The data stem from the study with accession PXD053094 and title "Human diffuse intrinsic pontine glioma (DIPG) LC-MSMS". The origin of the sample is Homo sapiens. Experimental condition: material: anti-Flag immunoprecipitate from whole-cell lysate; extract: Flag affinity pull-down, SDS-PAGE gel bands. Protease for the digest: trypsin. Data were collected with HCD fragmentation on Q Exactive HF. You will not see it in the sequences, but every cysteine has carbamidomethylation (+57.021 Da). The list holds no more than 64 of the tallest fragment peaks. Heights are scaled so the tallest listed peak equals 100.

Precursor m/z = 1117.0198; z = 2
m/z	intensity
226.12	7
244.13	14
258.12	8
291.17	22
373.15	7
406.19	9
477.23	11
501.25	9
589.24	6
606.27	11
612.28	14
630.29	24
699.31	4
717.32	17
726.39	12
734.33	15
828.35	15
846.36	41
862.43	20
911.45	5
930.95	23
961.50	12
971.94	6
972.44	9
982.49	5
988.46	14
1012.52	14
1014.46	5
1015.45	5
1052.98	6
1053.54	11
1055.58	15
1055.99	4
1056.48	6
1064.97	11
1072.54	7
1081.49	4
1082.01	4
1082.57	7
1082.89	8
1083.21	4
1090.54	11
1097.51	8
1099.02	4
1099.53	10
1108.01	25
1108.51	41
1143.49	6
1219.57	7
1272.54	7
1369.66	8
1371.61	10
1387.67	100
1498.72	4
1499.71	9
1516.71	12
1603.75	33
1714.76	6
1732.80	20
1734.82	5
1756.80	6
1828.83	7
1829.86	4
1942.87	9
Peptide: AWDKESEPAEEVKQEADSGK (confident)
Molecular formula: C94H145N25O38 | Error: +3.0 ppm | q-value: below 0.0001 | Taxon: Homo sapiens | Order taken from the database: P8-A9, G19-K20
Fragment ions:
244.13 → internal DK
258.12 → b2
291.17 → y3
373.15 → b3
406.19 → y4
477.23 → y5
501.25 → b4
589.24 → y6-17
606.27 → y6
612.28 → b5-18
630.29 → b5
699.31 → b6-18
717.32 → b6
734.33 → y7
828.35 → b7-18
846.36 → b7
862.43 → y8
930.95 → y17^2
961.50 → y9
971.94 → b17^2
972.44 → b17^2 iso1
988.46 → y18^2
1014.46 → b9
1015.45 → b18^2
1072.54 → y10-18
1081.49 → y19^2
1090.54 → y10
1108.01 → parent-18^2
1108.51 → parent-17^2
1143.49 → b10
1219.57 → y11
1272.54 → b11
1369.66 → y13-18
1371.61 → b12
1387.67 → y13
1498.72 → y14-18
1499.71 → b13
1516.71 → y14
1603.75 → y15
1714.76 → y16-18
1732.80 → y16
1756.80 → b15
1942.87 → b17